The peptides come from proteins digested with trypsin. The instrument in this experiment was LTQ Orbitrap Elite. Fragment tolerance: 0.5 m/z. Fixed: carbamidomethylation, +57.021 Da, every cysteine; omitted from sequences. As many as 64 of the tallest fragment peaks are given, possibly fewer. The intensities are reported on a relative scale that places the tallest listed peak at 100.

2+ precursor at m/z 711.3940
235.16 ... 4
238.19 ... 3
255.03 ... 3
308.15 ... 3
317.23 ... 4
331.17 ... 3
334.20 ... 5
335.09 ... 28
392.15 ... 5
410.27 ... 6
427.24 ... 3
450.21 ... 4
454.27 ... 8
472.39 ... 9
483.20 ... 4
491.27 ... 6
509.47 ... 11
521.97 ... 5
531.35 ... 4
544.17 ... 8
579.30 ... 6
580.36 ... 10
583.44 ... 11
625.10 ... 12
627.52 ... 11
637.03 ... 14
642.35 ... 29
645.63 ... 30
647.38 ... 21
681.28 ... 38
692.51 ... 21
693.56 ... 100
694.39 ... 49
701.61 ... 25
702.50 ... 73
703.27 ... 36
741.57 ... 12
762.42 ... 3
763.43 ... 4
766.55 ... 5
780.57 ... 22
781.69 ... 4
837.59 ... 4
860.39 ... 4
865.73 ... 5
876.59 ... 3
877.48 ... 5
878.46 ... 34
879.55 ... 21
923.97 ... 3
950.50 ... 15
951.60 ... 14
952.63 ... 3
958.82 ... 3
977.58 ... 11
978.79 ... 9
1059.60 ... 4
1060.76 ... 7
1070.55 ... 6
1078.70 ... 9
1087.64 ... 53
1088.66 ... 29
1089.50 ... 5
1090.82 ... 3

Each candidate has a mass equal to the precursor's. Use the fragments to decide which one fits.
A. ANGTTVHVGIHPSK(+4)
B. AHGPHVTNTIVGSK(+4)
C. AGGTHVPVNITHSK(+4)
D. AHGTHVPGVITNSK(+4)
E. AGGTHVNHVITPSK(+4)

A
Per candidate, the matched b and y ions number 14 for A, 3 for B, 4 for C, 4 for D and 7 for E.

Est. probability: 0.98
Peak labels:
238.19 y2+
317.23 y3-H2O+
335.09 y3+
427.24 b5-H2O+
454.27 y4-H2O+
472.39 y4+
544.17 b6+
642.35 y6+
681.28 b7+
702.50 precursor-H2O++
741.57 y7+
762.42 b8-H2O+
763.43 b8-NH3+
780.57 b8+
781.69 b8+ 13C
837.59 b9+
860.39 y8-H2O+
878.46 y8+
879.55 y8+ 13C
950.50 b10+
977.58 y9+
1059.60 a11+
1060.76 y10-H2O+
1070.55 b11-NH3+
1078.70 y10+
1087.64 b11+
1088.66 b11+ 13C